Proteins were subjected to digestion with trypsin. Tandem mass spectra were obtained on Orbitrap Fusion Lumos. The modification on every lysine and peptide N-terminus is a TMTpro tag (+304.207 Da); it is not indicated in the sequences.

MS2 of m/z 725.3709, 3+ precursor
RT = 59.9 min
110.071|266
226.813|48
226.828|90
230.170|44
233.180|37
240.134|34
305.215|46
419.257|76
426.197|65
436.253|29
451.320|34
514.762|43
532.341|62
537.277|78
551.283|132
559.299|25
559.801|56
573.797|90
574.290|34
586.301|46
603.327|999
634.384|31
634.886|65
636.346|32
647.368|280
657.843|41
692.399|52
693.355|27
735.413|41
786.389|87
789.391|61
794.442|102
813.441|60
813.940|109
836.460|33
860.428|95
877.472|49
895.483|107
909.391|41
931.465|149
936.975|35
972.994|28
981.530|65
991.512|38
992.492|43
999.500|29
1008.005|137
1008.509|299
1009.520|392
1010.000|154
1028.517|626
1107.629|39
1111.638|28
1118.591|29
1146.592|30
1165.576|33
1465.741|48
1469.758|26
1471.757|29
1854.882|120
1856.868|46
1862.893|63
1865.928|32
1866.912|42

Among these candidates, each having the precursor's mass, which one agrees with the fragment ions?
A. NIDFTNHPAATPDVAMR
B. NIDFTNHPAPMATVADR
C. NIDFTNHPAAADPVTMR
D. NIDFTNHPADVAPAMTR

(C)
Matches among the b and y ions: 16 for A, 14 for B, 18 for C and 14 for D.

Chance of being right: 99%
Fragment ions: 603.33 -> y5 | 789.39 -> y7 +AD | 860.43 -> y8 +A | 931.47 -> y9 +A | 1028.52 -> y10 +P | 514.76 -> y10(2+) | 1165.58 -> y11 +H | 419.26 -> b1 +N | 532.34 -> b2 +I | 647.37 -> b3 +D | 794.44 -> b4 +F | 895.48 -> b5 +T | 1009.52 -> b6 +N | 1146.59 -> b7 +H | 573.80 -> b7(2+) | 657.84 -> b9(2+) +PA | 693.36 -> b10(2+) +A | 786.39 -> b12(2+) +AD | 586.30 -> y5-NH3 | 574.29 -> y11-H2O(2+) | 877.47 -> b5-H2O | 991.51 -> b6-H2O | 992.49 -> b6-NH3 | 981.53 -> a6 | 1118.59 -> a7 | 240.13 -> int. PAA | 426.20 -> int. PAAAD | 110.07 -> Imm-H | 305.22 -> cleaved tag